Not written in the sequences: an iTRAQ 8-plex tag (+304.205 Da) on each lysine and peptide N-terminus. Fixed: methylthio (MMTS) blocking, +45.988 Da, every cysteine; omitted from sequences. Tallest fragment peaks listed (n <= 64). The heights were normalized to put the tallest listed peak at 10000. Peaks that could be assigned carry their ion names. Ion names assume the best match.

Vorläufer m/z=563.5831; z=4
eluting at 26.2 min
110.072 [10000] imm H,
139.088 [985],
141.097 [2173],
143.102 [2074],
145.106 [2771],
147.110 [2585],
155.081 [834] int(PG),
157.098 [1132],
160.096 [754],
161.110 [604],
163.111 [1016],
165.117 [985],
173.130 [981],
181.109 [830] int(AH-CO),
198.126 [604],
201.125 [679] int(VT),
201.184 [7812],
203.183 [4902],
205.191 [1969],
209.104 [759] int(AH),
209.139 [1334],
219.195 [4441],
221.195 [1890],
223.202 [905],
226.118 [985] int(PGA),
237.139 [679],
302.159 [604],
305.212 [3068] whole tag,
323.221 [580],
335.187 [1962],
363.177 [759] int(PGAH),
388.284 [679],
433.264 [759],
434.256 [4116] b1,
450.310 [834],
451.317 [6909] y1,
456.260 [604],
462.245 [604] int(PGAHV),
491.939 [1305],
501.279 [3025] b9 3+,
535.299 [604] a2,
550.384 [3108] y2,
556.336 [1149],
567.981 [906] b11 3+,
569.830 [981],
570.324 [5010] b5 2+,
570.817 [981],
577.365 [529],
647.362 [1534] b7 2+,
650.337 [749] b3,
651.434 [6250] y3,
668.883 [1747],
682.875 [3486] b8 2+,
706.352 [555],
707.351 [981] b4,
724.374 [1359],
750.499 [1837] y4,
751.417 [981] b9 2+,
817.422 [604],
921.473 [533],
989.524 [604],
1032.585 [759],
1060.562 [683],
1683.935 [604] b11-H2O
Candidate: EESGKPGAHVTVK (firm, 99%)
Modifications: only the fixed ones
Formula: C78[13C]21H167N26[15N]3O29
Calculated mass: 2250.3100 Da
Precursor error: -3.0 ppm
Share of listed intensity explained: 50%
Backbone bonds with an ion: 10 of 12
Neutral mass: 2250.303 Da
Order taken from the database: E2-S3, P6-G7

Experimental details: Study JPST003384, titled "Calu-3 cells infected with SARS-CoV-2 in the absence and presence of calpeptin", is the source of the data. Sample from Homo sapiens. Protein cleavage by trypsin. Acquisition was done on TripleTOF 5600.